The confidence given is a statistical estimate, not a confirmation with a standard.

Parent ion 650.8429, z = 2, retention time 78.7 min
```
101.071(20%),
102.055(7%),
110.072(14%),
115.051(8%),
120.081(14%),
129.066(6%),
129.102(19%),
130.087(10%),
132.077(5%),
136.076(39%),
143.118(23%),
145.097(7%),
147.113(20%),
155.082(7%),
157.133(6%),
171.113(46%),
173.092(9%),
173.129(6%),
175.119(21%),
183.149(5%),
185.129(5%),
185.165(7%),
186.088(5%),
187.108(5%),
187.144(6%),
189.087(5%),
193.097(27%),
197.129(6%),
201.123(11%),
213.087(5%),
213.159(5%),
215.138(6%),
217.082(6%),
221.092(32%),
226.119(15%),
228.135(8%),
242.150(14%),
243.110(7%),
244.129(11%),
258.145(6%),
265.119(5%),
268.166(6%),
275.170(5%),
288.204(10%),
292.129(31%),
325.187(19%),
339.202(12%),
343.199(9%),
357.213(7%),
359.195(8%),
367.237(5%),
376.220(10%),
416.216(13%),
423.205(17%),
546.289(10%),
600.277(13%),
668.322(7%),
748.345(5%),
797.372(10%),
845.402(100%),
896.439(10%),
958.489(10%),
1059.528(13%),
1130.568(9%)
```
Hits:
- VAATLPSDEELR (99%)
Elemental formula: C55H93N15O21; Theoretical neutral mass: 1299.6670 Da; Precursor error: +3.2 ppm; Bonds covered: 8 of 11; Protein: NADH dehydrogenase [ubiquinone] 1 beta subcomplex subunit 11, mitochondrial (ndub-11, O44509); Protein positions: 164-175; Protein's organism: Caenorhabditis elegans; Residues the ladder does not order: V1-A2, S7-D8
Peaks accounted for:
- 845.402: y7
- 171.113: b2
- 143.118: a2
- 175.119: y1
- 325.187: b4-H2O
- 423.205: y7²⁺
- 226.119: int. AAT-H2O
- 242.150: b3
- 1059.528: y9
- 244.129: int. AAT
- 288.204: y2
- 546.289: y4
- 958.489: y8
- 1130.568: y10
- 343.199: b4
- 102.055: Imm-E
- 357.213: int. AATL
- 748.345: y6
Probably co-isolated: GYALVEYETQK (2+, m/z 650.83): y1 147.113, b2 221.092, y2 275.170, b3 292.129, y3 376.220, y5 668.322, y6 797.372, y7 896.439

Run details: Organisms in this study: Caenorhabditis elegans and Homo sapiens. The sample was digested using trypsin. Fragmentation: HCD; instrument: Q Exactive HF.